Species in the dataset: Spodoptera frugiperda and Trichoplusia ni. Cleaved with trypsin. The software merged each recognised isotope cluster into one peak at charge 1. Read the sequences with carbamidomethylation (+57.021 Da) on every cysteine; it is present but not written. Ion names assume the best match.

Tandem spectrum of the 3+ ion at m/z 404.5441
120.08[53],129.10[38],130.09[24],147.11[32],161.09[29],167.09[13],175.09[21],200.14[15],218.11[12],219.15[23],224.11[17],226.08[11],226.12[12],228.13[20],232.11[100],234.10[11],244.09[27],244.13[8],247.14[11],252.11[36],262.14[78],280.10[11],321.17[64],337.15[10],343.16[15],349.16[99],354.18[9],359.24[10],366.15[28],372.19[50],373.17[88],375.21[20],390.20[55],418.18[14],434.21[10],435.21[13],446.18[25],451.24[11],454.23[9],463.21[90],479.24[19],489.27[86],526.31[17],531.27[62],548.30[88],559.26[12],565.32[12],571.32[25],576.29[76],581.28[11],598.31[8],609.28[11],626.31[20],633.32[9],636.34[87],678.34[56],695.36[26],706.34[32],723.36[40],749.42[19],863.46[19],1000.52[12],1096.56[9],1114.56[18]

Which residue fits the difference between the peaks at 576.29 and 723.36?
The distance between the peaks is 147.07, which fits the residue mass of phenylalanine (F), 147.07.

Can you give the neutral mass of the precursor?
1210.610 Da; that is (m/z − 1.00728) times 3.

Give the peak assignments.
147.11 y1, 262.14 y2, 390.20 y3, 489.27 y4, 636.34 y5, 749.42 y6, 863.46 y7, 1000.52 y8, 1114.56 y10, 349.16 b4, 175.09 b4^2, 463.21 b5, 232.11 b5^2, 576.29 b6, 723.36 b7, 129.10 y1-H2O, 130.09 y1-NH3, 244.13 y2-H2O, 372.19 y3-H2O, 373.17 y3-NH3, 1096.56 y10-H2O, 446.18 b5-NH3, 559.26 b6-NH3, 321.17 a4, 435.21 a5, 548.30 a6, 695.36 a7, 200.14 int. NL-CO, 219.15 int. FV-CO, 224.11 int. HN-CO, 228.13 int. NL, 244.09 int. QD, 247.14 int. FV, 252.11 int. HN, 343.16 int. VQD, 366.15 int. GGHN, 375.21 int. NLF, 120.08 immonium F

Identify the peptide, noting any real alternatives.
* PGGHNLFVQDK - confident, 99%

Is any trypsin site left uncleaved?
No missed sites.

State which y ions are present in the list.
y1, y2, y3, y4, y5, y6, y7, y8 and y10.

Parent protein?
SFRICE_022416 (SFRICE_022416, A0A2H1WFI9, Spodoptera frugiperda), residues 121 to 131; number of other genes with the same peptide: 2.

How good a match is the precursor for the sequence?
Taking 404.5438 as the calculated m/z, the error equals +0.8 ppm.